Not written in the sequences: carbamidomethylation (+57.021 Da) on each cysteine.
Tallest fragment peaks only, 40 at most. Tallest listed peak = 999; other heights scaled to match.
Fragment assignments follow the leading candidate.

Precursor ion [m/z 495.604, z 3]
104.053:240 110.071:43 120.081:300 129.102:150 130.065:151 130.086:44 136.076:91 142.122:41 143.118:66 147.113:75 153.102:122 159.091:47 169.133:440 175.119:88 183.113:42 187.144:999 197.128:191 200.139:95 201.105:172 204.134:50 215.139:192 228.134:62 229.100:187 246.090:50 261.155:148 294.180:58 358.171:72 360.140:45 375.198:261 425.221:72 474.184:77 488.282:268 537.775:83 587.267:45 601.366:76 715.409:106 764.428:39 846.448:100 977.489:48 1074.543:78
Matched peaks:
y1 +K 147.113
y2 +G 204.134
y3 +G 261.155
y4 +N 375.198
y5 +I 488.282
y6 +I 601.366
y7 +N 715.409
y8 +M 846.448
y9 +M 977.489
y10 +P 1074.543
y10++ 537.775
b2 +TL 215.139
y1-H2O 129.102
y1-NH3 130.086
y4-NH3 358.171
b2-H2O 197.128
b3-H2O 294.180
a2 187.144
int(NI-CO) 200.139
int(PM-CO) 201.105
int(NI) 228.134
int(PM) 229.100
int(MN) 246.090
int(PMM) 360.140
int(PVPM) 425.221
int(PMMN) 474.184
int(PMMNI) 587.267
imm M 104.053
Proposed sequence: TLPVPMMNIINGGK - firm, 99%
Mods: none | Elemental formula: C65H113N17O18S2 | Theoretical neutral mass: 1483.7891 Da | Explained intensity: 73% | Cleavages seen: 11 of 13 | Organism: Acetivibrio thermocellus | Measured neutral mass: 1483.790 Da

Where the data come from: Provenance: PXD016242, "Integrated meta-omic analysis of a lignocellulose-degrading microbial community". Sample details: organism: SEM1b microbial consortium (Ruminiclostridium thermocellum, Coprothermobacter proteolyticus, Methanothermobacter thermautotrophicus and others); material: cells from culture; medium: spruce cellulose medium; time: 18 h. The proteins were cleaved with trypsin. Spectra were acquired by HCD fragmentation; the instrument was Q Exactive.